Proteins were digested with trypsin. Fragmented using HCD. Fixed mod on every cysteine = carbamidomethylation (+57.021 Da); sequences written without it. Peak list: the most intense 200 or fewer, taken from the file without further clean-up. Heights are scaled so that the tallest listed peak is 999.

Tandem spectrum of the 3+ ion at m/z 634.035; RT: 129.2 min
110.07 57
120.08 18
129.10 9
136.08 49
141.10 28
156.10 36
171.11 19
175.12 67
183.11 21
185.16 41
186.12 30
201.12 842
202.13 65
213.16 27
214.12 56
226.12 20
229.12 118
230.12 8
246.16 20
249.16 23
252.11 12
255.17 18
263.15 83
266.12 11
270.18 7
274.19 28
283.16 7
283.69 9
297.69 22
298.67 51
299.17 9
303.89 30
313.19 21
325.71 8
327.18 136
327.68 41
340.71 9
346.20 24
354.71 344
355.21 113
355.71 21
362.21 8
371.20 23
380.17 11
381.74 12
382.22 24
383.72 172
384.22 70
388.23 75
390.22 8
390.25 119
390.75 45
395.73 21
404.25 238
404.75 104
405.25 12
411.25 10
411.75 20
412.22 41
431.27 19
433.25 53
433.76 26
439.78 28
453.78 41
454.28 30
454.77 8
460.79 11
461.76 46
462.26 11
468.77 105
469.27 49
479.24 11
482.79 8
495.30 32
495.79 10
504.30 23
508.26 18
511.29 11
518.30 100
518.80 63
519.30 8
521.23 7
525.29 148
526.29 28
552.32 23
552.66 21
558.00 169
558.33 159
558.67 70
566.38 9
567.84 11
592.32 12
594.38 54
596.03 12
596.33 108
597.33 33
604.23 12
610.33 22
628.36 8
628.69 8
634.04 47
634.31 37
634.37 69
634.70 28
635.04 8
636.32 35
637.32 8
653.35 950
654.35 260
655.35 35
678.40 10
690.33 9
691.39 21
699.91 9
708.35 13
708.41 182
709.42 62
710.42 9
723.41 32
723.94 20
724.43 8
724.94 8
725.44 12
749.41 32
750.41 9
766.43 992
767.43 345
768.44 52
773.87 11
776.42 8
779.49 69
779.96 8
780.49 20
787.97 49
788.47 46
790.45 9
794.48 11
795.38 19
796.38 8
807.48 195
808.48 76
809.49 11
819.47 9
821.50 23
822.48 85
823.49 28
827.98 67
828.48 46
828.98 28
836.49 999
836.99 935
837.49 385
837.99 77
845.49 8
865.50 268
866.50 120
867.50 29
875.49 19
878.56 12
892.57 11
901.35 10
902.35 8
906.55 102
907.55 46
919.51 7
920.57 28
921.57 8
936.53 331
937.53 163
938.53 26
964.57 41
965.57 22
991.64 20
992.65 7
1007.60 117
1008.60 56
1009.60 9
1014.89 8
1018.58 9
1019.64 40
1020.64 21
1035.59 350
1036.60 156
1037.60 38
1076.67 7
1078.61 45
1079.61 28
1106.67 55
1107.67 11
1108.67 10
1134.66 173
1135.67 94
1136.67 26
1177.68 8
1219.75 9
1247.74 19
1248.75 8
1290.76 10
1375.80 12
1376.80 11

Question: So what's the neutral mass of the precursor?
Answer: Taking the proton mass 1.00728 off the m/z and then multiplying by 3 gives 1899.083 Da.

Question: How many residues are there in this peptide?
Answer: The peptide is 17 residues long.

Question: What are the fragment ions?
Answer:
836.49,y15++
766.43,y7+
653.35,y6+
836.99,y15++ isotope
201.12,a2+
837.49,y15++ 2nd isotope
1035.59,b9+
767.43,y7+ isotope
936.53,b8+
865.50,y8+
654.35,y6+ isotope
708.41,internal PQRLVN
1134.66,b10+
383.72,y7++
558.00,y15+++
937.53,b8+ isotope
558.33,y15+++ isotope
1036.60,b9+ isotope
525.29,y4+
327.18,y6++
866.50,y8+ isotope
229.12,b2+
1007.60,a9+
596.33,y5+
468.77,b8++
518.30,b9++
1135.67,b10+ isotope
822.48,b7+
263.15,y4++
837.99,y15++ 3rd isotope
388.23,y3+
558.67,y15+++ 2nd isotope
384.22,y7++ isotope
634.37,precursor+++ isotope
175.12,y1+
827.98,y15-NH3++
202.13,a2+ isotope
518.80,b9++ isotope
709.42,internal PQRLVN isotope
110.07,immonium H
214.12,internal VN
1008.60,a9+ isotope
1106.67,a10+
594.38,internal PQRLV
433.25,y8++
768.44,y7+ 2nd isotope
298.67,y5++
787.97,y14++
469.27,b8++ isotope
634.04,precursor+++
788.47,y14++ isotope
828.48,y15-NH3++ isotope
1078.61,y10+
964.57,y9+
185.16,internal LV-CO
327.68,y6++ isotope
1037.60,b9+ 2nd isotope
655.35,y6+ 2nd isotope
636.32,y6-NH3+
597.33,y5+ isotope
723.41,b6+
495.30,internal IPQR
749.41,y7-NH3+
186.12,internal VN-CO
867.50,y8+ 2nd isotope
1079.61,y10+ isotope
274.19,y2+
634.70,precursor+++ 2nd isotope
823.49,b7+ isotope
526.29,y4+ isotope
828.98,y15-NH3++ 2nd isotope
213.16,internal LV
938.53,b8+ 2nd isotope
1136.67,b10+ 2nd isotope
433.76,y8++ isotope
382.22,internal PQR
371.20,y3-NH3+
610.33,b5+
965.57,y9+ isotope
313.19,internal VNV
723.94,y13++
411.75,b7++
226.12,internal PQ
1247.74,b11+
171.11,internal LG
508.26,y4-NH3+
252.11,internal HN
592.32,b5-H2O+
1375.80,b13+
1376.80,b13+ isotope
380.17,internal GAHN
567.84,b10++
1107.67,a10+ isotope
266.12,internal GAH
1108.67,a10+ 2nd isotope
1290.76,y12+
299.17,y5++ isotope
1219.75,a11+
710.42,internal PQRLVN 2nd isotope
1009.60,a9+ 2nd isotope
750.41,y7-NH3+ isotope
1248.75,b11+ isotope
519.30,b9++ 2nd isotope
635.04,precursor+++ 3rd isotope
628.36,precursor-NH3+++
482.79,y9++
628.69,precursor-NH3+++ isotope
1177.68,y11+
230.12,b2+ isotope
637.32,y6-NH3+ isotope
362.21,b6++
270.18,internal VLG
919.51,b8-NH3+

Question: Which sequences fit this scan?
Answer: DIPQRLVNVVLGAHNVR
Match probability: 0.99
Other contenders: nothing close